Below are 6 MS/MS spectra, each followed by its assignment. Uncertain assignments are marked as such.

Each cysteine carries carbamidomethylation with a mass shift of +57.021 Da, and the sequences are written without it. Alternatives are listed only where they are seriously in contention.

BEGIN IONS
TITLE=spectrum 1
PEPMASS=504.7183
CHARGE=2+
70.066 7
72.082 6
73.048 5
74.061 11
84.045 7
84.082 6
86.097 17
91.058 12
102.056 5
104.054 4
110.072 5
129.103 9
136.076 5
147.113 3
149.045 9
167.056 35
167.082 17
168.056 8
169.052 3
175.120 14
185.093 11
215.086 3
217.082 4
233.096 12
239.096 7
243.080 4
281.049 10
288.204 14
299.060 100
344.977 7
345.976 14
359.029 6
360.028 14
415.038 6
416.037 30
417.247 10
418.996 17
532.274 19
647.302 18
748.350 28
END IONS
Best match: EMTDDELR
Est. probability: 0.99
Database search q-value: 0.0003 | Source protein: Uncharacterized protein YjaG (HWQ14_03530, A0A7H8UBE9) | Measured neutral mass: 1007.422 Da
Assignments: 748.350 [y6]; 532.274 [y4]; 647.302 [y5]; 86.097 [immonium L/I]; 288.204 [y2]; 175.120 [y1]; 233.096 [a2]; 74.061 [immonium T]; 417.247 [y3]; 84.045 [immonium E-H2O]; 102.056 [a1]; 104.054 [immonium M]; 243.080 [b2-H2O]

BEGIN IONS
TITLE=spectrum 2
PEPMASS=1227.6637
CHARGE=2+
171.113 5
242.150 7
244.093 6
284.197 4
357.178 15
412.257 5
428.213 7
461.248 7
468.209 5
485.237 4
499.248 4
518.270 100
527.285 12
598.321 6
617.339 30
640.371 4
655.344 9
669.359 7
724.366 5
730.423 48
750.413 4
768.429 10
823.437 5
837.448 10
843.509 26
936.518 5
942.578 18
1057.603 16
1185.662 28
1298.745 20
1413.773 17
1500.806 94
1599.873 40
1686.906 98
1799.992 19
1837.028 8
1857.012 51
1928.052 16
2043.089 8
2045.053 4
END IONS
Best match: VALQDAGLSVSDIQDVILVGGQTR
Est. probability: 0.99
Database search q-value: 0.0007 | Source protein: Chaperone protein DnaK (dnaK, A0A156Q0I9) | Measured neutral mass: 2453.313 Da
Assignments: 518.270 [y5]; 1686.906 [y16]; 1500.806 [y14]; 1857.012 [y18]; 730.423 [y7]; 1599.873 [y15]; 617.339 [y6]; 1185.662 [y11]; 843.509 [y8]; 1298.745 [y12]; 1799.992 [y17]; 942.578 [y9]; 1413.773 [y13]; 1057.603 [y10]; 1928.052 [y19]; 357.178 [internal LQD]; 527.285 [b5]; 768.429 [b8]; 837.448 [b9-H2O]; 655.344 [b7]; 2043.089 [y20]; 242.150 [internal LQ]; 461.248 [y4]; 428.213 [internal ALQD]; 598.321 [b6]; 244.093 [internal QD]; 936.518 [b10-H2O]; 412.257 [b4]; 171.113 [b2]; 750.413 [b8-H2O]; 284.197 [b3]

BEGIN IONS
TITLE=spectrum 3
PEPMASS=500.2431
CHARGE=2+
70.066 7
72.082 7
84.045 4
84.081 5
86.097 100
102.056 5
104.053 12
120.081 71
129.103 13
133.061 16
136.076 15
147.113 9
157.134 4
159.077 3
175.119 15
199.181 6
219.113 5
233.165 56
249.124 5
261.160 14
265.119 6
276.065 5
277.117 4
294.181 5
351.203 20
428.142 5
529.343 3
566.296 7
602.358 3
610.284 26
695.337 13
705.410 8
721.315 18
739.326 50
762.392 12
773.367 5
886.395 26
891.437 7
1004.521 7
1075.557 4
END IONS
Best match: LFEGSDGFK
Est. probability: 0.99
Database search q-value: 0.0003 | Measured neutral mass: 998.472 Da
Assignments: 86.097 [immonium L/I]; 120.081 [immonium F]; 233.165 [a2]; 739.326 [y7]; 886.395 [y8]; 610.284 [y6]; 351.203 [y3]; 721.315 [y7-H2O]; 261.160 [b2]; 129.103 [y1-H2O]; 147.113 [y1]; 102.056 [immonium E]; 84.081 [immonium K-NH3]; 249.124 [internal FE-CO]; 294.181 [y2]; 277.117 [internal FE]; 84.045 [immonium E-H2O]

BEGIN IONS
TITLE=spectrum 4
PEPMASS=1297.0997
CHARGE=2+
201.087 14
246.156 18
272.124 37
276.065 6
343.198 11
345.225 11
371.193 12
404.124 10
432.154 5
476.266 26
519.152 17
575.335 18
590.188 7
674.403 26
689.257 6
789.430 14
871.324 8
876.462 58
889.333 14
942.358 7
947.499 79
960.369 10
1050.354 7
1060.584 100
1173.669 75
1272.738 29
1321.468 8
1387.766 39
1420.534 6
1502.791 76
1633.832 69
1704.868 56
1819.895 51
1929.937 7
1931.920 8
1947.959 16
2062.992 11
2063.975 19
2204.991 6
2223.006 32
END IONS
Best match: AEAVCDQDAMDDVILASDVVMVAR
Est. probability: 0.99
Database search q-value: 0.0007 | Measured neutral mass: 2592.185 Da
Assignments: 1060.584 [y10]; 947.499 [y9]; 1502.791 [y14]; 1173.669 [y11]; 1633.832 [y15]; 876.462 [y8]; 1704.868 [y16]; 1819.895 [y17]; 1387.766 [y13]; 272.124 [b3]; 2223.006 [y20]; 1272.738 [y12]; 476.266 [y4]; 674.403 [y6]; 575.335 [y5]; 246.156 [y2]; 519.152 [internal CDQD]; 1947.959 [y18]; 889.333 [b8]; 201.087 [b2]; 789.430 [y7]; 371.193 [b4]; 345.225 [y3]; 343.198 [a4]; 2062.992 [y19]; 404.124 [internal CDQ]; 960.369 [b9]; 1321.468 [b12]; 871.324 [b8-H2O]; 1929.937 [y18-H2O]; 942.358 [b9-H2O]; 276.065 [internal CD]; 2204.991 [y20-H2O]; 1420.534 [b13]

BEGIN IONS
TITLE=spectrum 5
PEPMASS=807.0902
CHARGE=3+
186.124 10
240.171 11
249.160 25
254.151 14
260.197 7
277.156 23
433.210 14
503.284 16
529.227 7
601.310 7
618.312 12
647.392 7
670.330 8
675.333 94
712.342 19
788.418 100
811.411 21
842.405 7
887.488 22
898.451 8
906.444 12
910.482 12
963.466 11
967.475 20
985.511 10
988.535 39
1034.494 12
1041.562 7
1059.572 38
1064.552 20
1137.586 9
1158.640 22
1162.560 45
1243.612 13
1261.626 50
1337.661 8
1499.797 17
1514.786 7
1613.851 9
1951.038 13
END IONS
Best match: IYSSPPNFGAQVVATVLGDDQLK
Est. probability: 0.99
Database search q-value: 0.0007 | Source protein: Aminotransferase (tyrB, A0A7H8UA47) | Measured neutral mass: 2418.249 Da
Assignments: 788.418 [y7]; 675.333 [y6]; 1261.626 [b12]; 1162.560 [b11]; 988.535 [y9]; 1059.572 [y10]; 249.160 [a2]; 277.156 [b2]; 1158.640 [y11]; 887.488 [y8]; 503.284 [y4]; 433.210 [b4-H2O]; 1951.038 [y19-H2O]; 1243.612 [b12-H2O]; 906.444 [b8]; 1034.494 [b10]; 618.312 [y5]; 963.466 [b9]; 1613.851 [b16-H2O]; 1041.562 [y10-H2O]; 260.197 [y2]

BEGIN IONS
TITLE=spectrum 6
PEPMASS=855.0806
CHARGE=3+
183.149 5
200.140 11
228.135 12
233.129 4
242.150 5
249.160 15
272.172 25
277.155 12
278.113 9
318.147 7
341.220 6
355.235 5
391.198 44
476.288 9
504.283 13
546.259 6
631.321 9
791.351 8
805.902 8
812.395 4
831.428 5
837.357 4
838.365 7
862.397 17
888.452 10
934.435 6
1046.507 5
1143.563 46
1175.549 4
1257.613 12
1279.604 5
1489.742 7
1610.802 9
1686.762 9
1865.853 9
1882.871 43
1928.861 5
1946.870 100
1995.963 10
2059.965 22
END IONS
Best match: LYNIIPYGIDESGKIDYEDM[Oxidation]AK
Est. probability: 0.60
Measured neutral mass: 2562.220 Da
Assignments: 1946.870 [y17]; 391.198 [b3]; 1882.871 [y17-CH4SO]; 2059.965 [y18]; 249.160 [a2]; 504.283 [b4]; 277.155 [b2]; 200.140 [y2-H2O]; 1995.963 [y18-CH4SO]; 1686.762 [y15]; 476.288 [a4]; 318.147 [internal PYG]; 341.220 [internal NII]; 546.259 [internal PYGID]; 1928.861 [y17-H2O]

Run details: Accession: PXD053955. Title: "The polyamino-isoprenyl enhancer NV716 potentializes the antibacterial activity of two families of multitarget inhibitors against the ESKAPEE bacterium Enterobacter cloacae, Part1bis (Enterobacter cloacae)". Source species: Enterobacter cloacae. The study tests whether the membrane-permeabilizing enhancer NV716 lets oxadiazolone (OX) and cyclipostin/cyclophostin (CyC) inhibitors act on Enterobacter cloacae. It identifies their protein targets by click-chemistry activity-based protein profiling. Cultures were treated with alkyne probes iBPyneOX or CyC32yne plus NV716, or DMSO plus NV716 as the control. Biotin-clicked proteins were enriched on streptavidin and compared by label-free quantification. The enzyme used for digestion was trypsin. Measured on Q Exactive Plus. Processing: isotope clusters collapsed and converted to charge 1; other peaks left as measured.